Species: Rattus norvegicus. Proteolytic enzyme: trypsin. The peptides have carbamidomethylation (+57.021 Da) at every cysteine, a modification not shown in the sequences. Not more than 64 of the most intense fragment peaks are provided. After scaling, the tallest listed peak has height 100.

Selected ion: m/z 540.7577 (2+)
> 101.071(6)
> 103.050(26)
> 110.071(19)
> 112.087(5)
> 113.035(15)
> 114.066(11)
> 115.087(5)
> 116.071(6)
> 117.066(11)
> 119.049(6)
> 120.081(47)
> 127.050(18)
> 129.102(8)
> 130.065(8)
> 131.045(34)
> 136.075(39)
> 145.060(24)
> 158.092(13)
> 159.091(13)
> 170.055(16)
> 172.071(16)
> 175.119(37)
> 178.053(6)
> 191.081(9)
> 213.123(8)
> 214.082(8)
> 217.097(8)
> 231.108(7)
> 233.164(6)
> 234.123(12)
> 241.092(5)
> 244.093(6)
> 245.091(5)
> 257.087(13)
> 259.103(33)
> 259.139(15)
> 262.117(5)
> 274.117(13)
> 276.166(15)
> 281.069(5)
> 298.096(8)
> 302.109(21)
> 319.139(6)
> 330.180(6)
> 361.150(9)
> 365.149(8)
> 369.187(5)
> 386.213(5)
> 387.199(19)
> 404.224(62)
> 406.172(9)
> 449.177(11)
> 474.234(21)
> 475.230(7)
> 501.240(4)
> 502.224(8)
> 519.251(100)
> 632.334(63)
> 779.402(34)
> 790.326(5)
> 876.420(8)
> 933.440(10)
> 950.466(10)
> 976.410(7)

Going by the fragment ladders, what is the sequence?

The neutral mass of the precursor (m/z 540.7577, 2+) is 1079.501 Da.

y series from the C-terminal end, starting value H2O + H+ (19.018):
y1 175.119: +156.101 = R
y2 276.166: +101.047 = T
y3 404.224: +128.058 = Q
y4 519.251: +115.027 = D
y5 632.334: +113.083 = L/I
y6 779.402: +147.068 = F
y8 950.466: +171.064 = a mass that would fit G + N
Final y -> MH+: 130.04 = S with the terminal +43.01

b series (read from the N-terminus; start 1.007, a proton):
b1 131.045: +130.038 = S with the terminal +43.01
b3 302.109: +171.064 = a mass that would fit G + N
b4 449.177: +147.068 = F

These steps get as far as [Carbamyl]-S[171.064 Da]FLDQTR, leaving the gaps open. Mass does not tell L from I, so L stands for either.

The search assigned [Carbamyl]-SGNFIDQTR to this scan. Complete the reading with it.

GN weighs 171.064, for the gap of 171.064.
Calculated mass 1079.500 Da; observed 1079.501 Da.

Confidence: 0.90
Fragment matches:
| m/z | ion |
|---|---|
| 519.251 | y4+ |
| 632.334 | y5+ |
| 404.224 | y3+ |
| 120.081 | immonium F |
| 175.119 | y1+ |
| 131.045 | b1+ |
| 779.402 | y6+ |
| 103.050 | a1+ |
| 302.109 | b3+ |
| 387.199 | y3-NH3+ |
| 172.071 | internal-GN |
| 170.055 | b2-H2O+ |
| 276.166 | y2+ |
| 259.139 | y2-NH3+ |
| 158.092 | y1-NH3+ |
| 274.117 | a3+ |
| 234.123 | internal-NF-CO |
| 449.177 | b4+ |
| 950.466 | y8+ |
| 933.440 | y8-NH3+ |
| 502.224 | y4-NH3+ |
| 876.420 | y7-NH3+ |
| 319.139 | internal-GNF |
| 101.071 | immonium Q |
| 244.093 | internal-DQ |
| 386.213 | y3-H2O+ |
| 262.117 | internal-NF |
| 112.087 | immonium R-NH3 |
| 501.240 | y4-H2O+ |